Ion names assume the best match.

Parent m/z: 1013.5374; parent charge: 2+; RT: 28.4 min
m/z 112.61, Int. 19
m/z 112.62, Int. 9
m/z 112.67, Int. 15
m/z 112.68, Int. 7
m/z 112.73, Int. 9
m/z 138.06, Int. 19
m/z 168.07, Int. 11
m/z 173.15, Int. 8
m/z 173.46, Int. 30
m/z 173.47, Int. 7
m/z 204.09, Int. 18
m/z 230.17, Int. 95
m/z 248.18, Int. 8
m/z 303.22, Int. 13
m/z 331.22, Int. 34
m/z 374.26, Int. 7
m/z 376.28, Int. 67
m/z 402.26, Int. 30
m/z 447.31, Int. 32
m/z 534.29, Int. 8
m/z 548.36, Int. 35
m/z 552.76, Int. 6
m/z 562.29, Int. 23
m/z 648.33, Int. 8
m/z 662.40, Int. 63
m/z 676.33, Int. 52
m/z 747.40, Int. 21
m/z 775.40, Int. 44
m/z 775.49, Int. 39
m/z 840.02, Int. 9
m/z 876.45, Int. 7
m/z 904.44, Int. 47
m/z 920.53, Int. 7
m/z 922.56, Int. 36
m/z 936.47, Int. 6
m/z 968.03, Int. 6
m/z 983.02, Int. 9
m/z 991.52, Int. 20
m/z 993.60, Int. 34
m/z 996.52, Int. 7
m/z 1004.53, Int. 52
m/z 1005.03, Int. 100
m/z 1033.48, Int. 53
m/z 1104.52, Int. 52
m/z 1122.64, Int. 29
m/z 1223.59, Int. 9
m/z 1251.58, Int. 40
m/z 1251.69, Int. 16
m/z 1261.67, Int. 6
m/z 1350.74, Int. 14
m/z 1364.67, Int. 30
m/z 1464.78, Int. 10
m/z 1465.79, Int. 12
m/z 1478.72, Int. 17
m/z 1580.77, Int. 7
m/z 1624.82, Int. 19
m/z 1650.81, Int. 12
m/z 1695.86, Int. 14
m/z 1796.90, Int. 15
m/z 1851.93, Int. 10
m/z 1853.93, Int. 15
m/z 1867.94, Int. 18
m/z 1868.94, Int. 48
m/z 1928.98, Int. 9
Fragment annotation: 376.28: y1 +K(+229.16), 447.31: y2 +A, 548.36: y3 +T, 662.40: y4 +N, 775.49: y5 +I, 922.56: y6 +F, 993.60: y7 +A, 1122.64: y8 +E, 1350.74: y10 +VE, 1464.78: y11 +N, 1624.82: y12 +C(+57.02), 1695.86: y13 +A, 331.22: b1 +(+229.16)-T, 402.26: b2 +A, 562.29: b3 +C(+57.02), 676.33: b4 +N, 775.40: b5 +V, 904.44: b6 +E, 1033.48: b7 +E, 1104.52: b8 +A, 1251.58: b9 +F, 1364.67: b10 +I, 1478.72: b11 +N, 1650.81: b13 +TA, 303.22: a1, 374.26: a2, 534.29: a3, 648.33: a4, 747.40: a5, 876.45: a6, 1223.59: a9, 1004.53: prec-H2O(2+), 1005.03: prec-NH3(2+), 230.17: whole tag, 1465.79: y11+i
Candidates:
1. (+229.16)-TAC(+57.02)NVEEAFINTAK(+229.16) | 99%
Elemental formula: C82[13C]8H146N20[15N]2O28S
Intensity explained: 76%
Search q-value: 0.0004
Source protein: Ras-related protein Rab-2B (RAB2B, Q8WUD1)
Protein positions: 152-165

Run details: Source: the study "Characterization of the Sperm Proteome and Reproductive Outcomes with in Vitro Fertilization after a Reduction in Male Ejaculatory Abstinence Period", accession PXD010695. Material from Homo sapiens was analysed. The sample: material: sperm from semen; clinical group: normal. The protein sample was treated with trypsin for digestion. The measurements used Orbitrap Fusion as the mass spectrometer and HCD for fragmentation.